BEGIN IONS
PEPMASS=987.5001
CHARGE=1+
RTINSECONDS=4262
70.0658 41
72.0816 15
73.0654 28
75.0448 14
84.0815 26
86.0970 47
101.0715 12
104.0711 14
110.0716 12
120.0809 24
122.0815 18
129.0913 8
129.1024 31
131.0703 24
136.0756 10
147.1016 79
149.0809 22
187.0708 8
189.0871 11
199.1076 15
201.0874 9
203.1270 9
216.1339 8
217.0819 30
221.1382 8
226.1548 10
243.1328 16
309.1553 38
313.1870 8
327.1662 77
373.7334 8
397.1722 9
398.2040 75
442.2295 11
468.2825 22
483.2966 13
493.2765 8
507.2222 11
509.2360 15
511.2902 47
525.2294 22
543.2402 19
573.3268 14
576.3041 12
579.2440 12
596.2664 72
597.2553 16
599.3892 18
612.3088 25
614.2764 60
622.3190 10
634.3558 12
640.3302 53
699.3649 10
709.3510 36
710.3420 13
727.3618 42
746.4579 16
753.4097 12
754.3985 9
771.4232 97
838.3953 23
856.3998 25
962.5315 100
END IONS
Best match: SEPTQALEL
P(correct): 99%
PTMs: none | Chemical formula: C42H70N10O17 | Monoisotopic mass: 986.4920 Da | Mass error: +0.8 ppm | Bond coverage: 6 of 8 | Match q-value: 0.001 | Protein's organism: Homo sapiens | Measured neutral mass: 986.493 Da | Order taken from the database: S1-E2, P3-T4
Identified fragments: immonium P at 70.07 | immonium L/I at 86.10 | immonium Q at 101.07 | a2 at 189.09 | b2 at 217.08 | y2-H2O at 243.13 | internal PTQ-H2O at 309.16 | internal QAL at 313.19 | internal PTQ at 327.17 | b4-H2O at 397.17 | internal PTQA at 398.20 | internal QALE at 442.23 | internal PTQAL at 511.29 | b5-H2O at 525.23 | b5 at 543.24 | y5 at 573.33 | b6-H2O at 596.27 | b6-NH3 at 597.26 | b6 at 614.28 | internal PTQALE at 640.33 | a7 at 699.36 | b7-H2O at 709.35 | b7 at 727.36 | y7-H2O at 753.41 | y7-NH3 at 754.40 | y7 at 771.42 | b8-H2O at 838.40 | b8 at 856.40

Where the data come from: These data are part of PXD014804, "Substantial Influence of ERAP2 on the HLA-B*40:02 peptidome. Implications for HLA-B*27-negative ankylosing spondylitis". Source organism: Homo sapiens. No protease was added before measurement. Data were collected with HCD fragmentation on Q Exactive.